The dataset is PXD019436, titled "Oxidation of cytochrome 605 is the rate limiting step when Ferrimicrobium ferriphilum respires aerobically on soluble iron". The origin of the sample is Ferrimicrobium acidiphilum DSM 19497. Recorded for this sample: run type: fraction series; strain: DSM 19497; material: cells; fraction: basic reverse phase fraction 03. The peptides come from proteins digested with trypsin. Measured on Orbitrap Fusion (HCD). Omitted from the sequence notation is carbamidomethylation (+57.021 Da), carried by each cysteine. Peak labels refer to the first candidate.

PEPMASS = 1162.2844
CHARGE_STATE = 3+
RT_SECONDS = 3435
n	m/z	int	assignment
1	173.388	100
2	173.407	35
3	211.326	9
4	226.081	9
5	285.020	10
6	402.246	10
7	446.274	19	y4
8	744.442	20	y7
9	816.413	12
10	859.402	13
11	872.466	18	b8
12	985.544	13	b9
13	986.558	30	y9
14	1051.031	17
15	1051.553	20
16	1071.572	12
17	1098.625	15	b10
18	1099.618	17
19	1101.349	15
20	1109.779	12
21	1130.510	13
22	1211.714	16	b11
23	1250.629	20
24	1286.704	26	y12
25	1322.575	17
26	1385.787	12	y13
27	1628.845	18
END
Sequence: VPLQYGDVLLLCSDGLINEVSNVEIAQVLASR (very likely)
Chemical formula: C153H254N40O50S
Calculated monoisotopic mass: 3483.8283 Da
Mass error: +0.9 ppm
Explained intensity: 32%
Backbone bonds with an ion: 9 of 31
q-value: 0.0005
Protein match: Serine/threonine phosphatase stp (stp2, A0A0D8FTE3)
Location: 170-201
Species: Ferrimicrobium acidiphilum
Observed mass: 3483.831 Da
Stretches of unproven order: V1-V8, C12-E19, S21-V23, E24-I25, A26-V28, L29-R32